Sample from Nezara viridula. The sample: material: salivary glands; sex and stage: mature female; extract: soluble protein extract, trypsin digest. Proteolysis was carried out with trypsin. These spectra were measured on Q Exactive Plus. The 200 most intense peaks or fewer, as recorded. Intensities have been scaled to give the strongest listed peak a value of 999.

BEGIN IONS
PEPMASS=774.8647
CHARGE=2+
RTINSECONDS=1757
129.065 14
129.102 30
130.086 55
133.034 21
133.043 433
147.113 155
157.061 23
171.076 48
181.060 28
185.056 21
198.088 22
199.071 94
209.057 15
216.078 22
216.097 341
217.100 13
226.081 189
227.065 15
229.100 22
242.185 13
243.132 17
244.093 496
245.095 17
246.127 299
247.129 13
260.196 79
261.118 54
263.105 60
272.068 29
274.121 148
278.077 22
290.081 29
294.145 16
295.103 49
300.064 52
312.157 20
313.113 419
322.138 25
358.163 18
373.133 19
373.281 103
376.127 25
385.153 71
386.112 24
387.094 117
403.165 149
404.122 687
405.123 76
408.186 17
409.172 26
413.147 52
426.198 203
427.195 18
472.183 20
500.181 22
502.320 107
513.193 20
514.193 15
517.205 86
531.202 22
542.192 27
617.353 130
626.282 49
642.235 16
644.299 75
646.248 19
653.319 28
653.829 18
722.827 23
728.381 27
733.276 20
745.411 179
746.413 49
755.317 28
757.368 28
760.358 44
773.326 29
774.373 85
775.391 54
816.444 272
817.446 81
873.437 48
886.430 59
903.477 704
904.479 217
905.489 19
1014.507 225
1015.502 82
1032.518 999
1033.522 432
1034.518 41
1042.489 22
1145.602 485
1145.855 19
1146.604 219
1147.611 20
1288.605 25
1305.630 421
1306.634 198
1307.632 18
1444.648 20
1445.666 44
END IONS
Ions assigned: 147.11 (y1 +K); 260.20 (y2 +L); 373.28 (y3 +L); 502.32 (y4 +E); 617.35 (y5 +D); 745.41 (y6 +Q); 816.44 (y7 +A); 903.48 (y8 +S); 1032.52 (y9 +E); 1145.60 (y10 +I); 1305.63 (y11 +C(cam)); 653.32 (y11++); 244.09 (b2 +NE); 404.12 (b3 +C(cam)); 517.21 (b4 +I); 646.25 (b5 +E); 733.28 (b6 +S); 129.10 (y1-H2O); 130.09 (y1-NH3); 242.19 (y2-H2O); 728.38 (y6-NH3); 1014.51 (y9-H2O); 1288.61 (y11-NH3); 226.08 (b2-H2O); 227.07 (b2-NH3); 386.11 (b3-H2O); 387.09 (b3-NH3); 500.18 (b4-NH3); 216.10 (a2); 376.13 (a3); 243.13 (int(IE)); 246.13 (int(C(cam)I-CO)); 272.07 (int(EC(cam)-H2O)); 274.12 (int(C(cam)I)); 290.08 (int(EC(cam))); 358.16 (int(DEL)); 373.13 (int(QDE)); 385.15 (int(EC(cam)I-H2O)); 403.17 (int(EC(cam)I)); 133.04 (imm C(cam)); 217.10 (a2 iso1); 245.10 (b2 iso1); 247.13 (int(C(cam)I-CO) iso1); 405.12 (b3 iso1); 746.41 (y6 iso1); 817.45 (y7 iso1); 904.48 (y8 iso1); 905.49 (y8 iso2); 1015.50 (y9-H2O iso1); 1033.52 (y9 iso1); 1034.52 (y9 iso2); 1146.60 (y10 iso1); 1147.61 (y10 iso2); 1306.63 (y11 iso1); 1307.63 (y11 iso2)
Top candidate: NEC(cam)IESAQDELLK
Confidence: 0.99
Formula: C63H105N17O26S
Backbone bonds with an ion: 11 of 12
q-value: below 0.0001
Protein: Fructose-bisphosphate aldolase (NEZAVI_LOCUS7784, A0A9P0H9V5)
Protein positions: 318-330
Neutral mass: 1547.715 Da
Residues the ladder does not order: N1-E2